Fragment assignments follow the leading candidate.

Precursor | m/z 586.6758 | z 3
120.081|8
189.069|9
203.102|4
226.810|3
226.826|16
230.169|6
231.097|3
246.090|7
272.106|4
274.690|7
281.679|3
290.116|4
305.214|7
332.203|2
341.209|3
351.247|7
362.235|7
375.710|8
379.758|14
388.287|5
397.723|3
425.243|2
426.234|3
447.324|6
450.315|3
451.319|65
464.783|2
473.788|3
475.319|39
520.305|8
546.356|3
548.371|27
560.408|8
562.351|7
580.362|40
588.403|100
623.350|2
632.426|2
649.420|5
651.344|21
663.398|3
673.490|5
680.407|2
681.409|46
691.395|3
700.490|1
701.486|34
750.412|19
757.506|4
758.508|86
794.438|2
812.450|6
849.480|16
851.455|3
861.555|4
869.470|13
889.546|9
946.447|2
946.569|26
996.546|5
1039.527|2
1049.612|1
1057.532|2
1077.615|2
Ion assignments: int GM = 189.069, int TE-CO = 203.102, int TE = 231.097, int GMG = 246.090, int GMT-H2O = 272.106, y2-H2O++ = 281.679, int GMT = 290.116, whole tag = 305.214, y3-H2O++ = 332.203, y3++ = 341.209, b1 = 362.235, y4-H2O++ = 397.723, y5-H2O++ = 426.234, a2 = 447.324, y1 = 451.319, b2 = 475.319, a3 = 560.408, y2-H2O = 562.351, y2 = 580.362, b3 = 588.403, y3-H2O = 663.398, a4 = 673.490, y3 = 681.409, b4 = 701.486, b5 = 758.508, y4-H2O = 794.438, y4 = 812.450, y5-H2O = 851.455, a6 = 861.555, y5 = 869.470, b6 = 889.546, b7 = 946.569, y7-H2O = 1039.527, a8 = 1049.612, y7 = 1057.532, b8 = 1077.615
Sequence: [TMTpro]-GLLIGMGMTEK[TMTpro] 99%
Theoretical neutral mass: 1757.0076 Da | Precursor mass error: -1.2 ppm | Explained intensity: 73% | Bond coverage: 10 of 10 | Order not fixed by the main ion series: none

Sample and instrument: The proteins had been digested by trypsin. What were the spectra measured on? Orbitrap Fusion Lumos.